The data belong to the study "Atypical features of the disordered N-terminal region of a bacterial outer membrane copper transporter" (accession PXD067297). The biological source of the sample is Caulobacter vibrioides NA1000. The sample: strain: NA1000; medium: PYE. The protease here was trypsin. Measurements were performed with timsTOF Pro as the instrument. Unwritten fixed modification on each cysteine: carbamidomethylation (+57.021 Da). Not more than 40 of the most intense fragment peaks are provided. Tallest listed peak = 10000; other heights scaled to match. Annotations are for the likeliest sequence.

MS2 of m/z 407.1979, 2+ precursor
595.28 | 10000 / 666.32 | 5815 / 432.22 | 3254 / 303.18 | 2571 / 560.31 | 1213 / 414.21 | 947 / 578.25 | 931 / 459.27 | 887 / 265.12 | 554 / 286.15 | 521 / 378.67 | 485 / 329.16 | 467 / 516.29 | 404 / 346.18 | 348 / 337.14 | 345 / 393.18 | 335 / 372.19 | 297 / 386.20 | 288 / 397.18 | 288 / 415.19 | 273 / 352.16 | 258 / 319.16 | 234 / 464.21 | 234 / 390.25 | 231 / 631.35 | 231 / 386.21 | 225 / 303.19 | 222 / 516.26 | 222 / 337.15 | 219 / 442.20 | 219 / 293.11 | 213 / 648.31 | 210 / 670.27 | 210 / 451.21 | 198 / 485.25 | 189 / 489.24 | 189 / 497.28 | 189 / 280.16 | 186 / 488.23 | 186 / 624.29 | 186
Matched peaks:
m/z 286.15: y3-NH3
m/z 303.18: y3
m/z 414.21: y4-H2O
m/z 415.19: y4-NH3
m/z 432.22: y4
m/z 578.25: y5-NH3
m/z 595.28: y5
m/z 648.31: y6-H2O
m/z 666.32: y6
Candidate peptides:
1. FAYEGAR [almost certain]
Calculated mass: 812.3817 Da
Matched intensity: 71%
Taxon: Caulobacter vibrioides
Precursor neutral mass: 812.381 Da
Residues the ladder does not order: G5-R7